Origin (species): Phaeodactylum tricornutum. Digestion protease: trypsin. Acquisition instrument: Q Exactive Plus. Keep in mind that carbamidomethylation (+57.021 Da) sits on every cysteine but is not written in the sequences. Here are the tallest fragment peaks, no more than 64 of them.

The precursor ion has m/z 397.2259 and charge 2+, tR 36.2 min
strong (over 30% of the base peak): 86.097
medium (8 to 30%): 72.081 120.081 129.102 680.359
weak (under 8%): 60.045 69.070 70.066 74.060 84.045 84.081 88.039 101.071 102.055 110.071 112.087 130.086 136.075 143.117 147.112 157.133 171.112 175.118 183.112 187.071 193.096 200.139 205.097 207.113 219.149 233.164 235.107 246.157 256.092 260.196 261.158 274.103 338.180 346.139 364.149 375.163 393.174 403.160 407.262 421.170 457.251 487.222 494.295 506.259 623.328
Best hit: LGESFLK (prob. 99%)
Chemical formula: C37H60N8O11 | Monoisotopic mass: 792.4382 Da | Bond coverage: 6 of 6 | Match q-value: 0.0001 | Protein's organism: Phaeodactylum tricornutum | Precursor neutral mass: 792.437 Da | Stretches of unproven order: none
Explained peaks:
147.112  y1
260.196  y2
407.262  y3
494.295  y4
680.359  y6
171.112  b2
129.102  y1-H2O
130.086  y1-NH3
143.117  a2
187.071  internal-GE
207.113  internal-SF-CO
233.164  internal-FL-CO
235.107  internal-SF
256.092  internal-GES-H2O
261.158  internal-FL
274.103  internal-GES
346.139  internal-ESF-H2O
364.149  internal-ESF
421.170  internal-GESF
60.045  Imm-S
84.045  Imm-E-H2O
84.081  Imm-K-NH3
86.097  Imm-L/I
102.055  Imm-E
120.081  Imm-F